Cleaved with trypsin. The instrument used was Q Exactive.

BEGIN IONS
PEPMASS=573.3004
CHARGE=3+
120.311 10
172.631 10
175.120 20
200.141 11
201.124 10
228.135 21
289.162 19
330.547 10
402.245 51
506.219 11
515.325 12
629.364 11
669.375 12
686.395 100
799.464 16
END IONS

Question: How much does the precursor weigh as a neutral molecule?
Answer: The neutral mass is 1716.879 Da, from (m/z − 1.00728) × 3.

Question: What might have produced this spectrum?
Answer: INYDLANDLGNLLNR
Estimated confidence: 99%

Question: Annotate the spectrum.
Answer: 175.12: y1 | 200.14: a2 | 228.14: b2 | 289.16: y2 | 402.25: y3 | 506.22: b4 | 515.33: y4 | 629.36: y5 | 669.38: y6-NH3 | 686.40: y6 | 799.46: y7

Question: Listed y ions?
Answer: y1, y2, y3, y4, y5, y6 and y7.